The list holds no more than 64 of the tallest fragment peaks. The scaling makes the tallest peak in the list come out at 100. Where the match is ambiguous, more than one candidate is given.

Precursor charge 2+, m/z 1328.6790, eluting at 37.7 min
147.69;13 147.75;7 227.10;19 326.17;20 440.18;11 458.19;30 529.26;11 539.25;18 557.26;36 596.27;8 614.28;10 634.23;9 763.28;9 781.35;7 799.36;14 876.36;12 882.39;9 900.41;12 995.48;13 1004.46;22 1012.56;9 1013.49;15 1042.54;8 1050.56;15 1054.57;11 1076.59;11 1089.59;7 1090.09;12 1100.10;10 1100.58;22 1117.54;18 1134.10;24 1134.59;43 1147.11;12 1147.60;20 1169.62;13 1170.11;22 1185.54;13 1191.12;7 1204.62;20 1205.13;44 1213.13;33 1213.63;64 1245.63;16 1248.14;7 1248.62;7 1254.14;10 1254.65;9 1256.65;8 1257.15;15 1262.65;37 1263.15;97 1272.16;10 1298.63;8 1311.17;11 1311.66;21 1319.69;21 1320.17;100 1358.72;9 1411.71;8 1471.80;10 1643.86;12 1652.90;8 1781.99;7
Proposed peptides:
- SGSPEVGGQTLGDILKLKLEEDAADN, confident, 99%
Modified residues: none; Formula: C112H186N30O44; Monoisotopic mass: 2655.3239 Da; Precursor error: +7.3 ppm; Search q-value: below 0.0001; Protein: Small ribosomal subunit protein bS1 (rpsA, Q726F8); Species: Nitratidesulfovibrio vulgaris; Precursor neutral mass: 2655.343 Da
Fragment annotation:
634.23 → y6
763.28 → y7
876.36 → y8
1004.46 → y9
1117.54 → y10
1245.63 → y11
1358.72 → y12
1471.80 → y13
1643.86 → y15
1050.56 → y20 2+
1100.10 → y21 2+
1213.13 → y23 2+
1256.65 → y24 2+
458.19 → b5
557.26 → b6
614.28 → b7
799.36 → b9
900.41 → b10
1013.49 → b11
1185.54 → b13
1298.63 → b14
1411.71 → b15
1652.90 → b17
1076.59 → b21 2+
1134.10 → b22 2+
1169.62 → b23 2+
1205.13 → b24 2+
1262.65 → b25 2+
1204.62 → y23-NH3 2+
1248.14 → y24-NH3 2+
440.18 → b5-H2O
539.25 → b6-H2O
596.27 → b7-H2O
781.35 → b9-H2O
882.39 → b10-H2O
995.48 → b11-H2O
1254.14 → b25-NH3 2+
529.26 → a6
1319.69 → prec-H2O 2+
1320.17 → prec-NH3 2+
227.10 → internal PE
326.17 → internal PEV
1170.11 → b23 2+ isotope
1213.63 → y23 2+ isotope
1257.15 → y24 2+ isotope
1263.15 → b25 2+ isotope

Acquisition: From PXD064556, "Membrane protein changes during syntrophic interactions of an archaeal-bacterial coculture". Organisms in this study: Nitratidesulfovibrio vulgaris str. Hildenborough and Methanococcus maripaludis S2. Conditions of this sample: material: whole cells; medium: CCMA medium, anaerobic, 37 °C; time: stationary phase. Proteolysis: trypsin. Tandem mass spectra were obtained on Orbitrap Exploris 480 by means of HCD fragmentation.